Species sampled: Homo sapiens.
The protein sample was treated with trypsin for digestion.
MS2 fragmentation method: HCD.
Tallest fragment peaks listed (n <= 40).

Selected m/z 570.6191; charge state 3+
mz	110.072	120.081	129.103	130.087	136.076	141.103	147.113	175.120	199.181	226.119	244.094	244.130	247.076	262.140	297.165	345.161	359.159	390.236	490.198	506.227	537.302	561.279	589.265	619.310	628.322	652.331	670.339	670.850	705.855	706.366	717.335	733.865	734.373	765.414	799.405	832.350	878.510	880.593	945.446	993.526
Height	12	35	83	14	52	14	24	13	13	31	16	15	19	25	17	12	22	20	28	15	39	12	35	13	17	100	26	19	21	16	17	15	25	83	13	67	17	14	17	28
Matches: {"DKDMVQDLLDFKDK": "very strong"}
PTMs: none; Molecular formula: C74H120N18O26S; Theoretical neutral mass: 1708.8342 Da; Intensity explained: 70%; Protein: Cullin-4A (CUL4A, Q13619); Protein positions: 358-371; Organism: Homo sapiens; Stretches of unproven order: D1-K2
Matched peaks: {"y1 +K": 147.113, "y2 +D": 262.140, "y3 +K": 390.236, "y4 +F": 537.302, "y5 +D": 652.331, "y6 +L": 765.414, "y7 +L": 878.510, "y8 +D": 993.526, "y12^2+": 733.865, "b2 +DK": 244.130, "b3 +D": 359.159, "b4 +M": 490.198, "b5 +V": 589.265, "b7 +QD": 832.350, "b8 +L": 945.446, "y1-H2O": 129.103, "y1-NH3": 130.087, "b2-H2O": 226.119, "int. QD": 244.094, "int. DM": 247.076, "int. DFKD": 506.227, "immonium F": 120.081}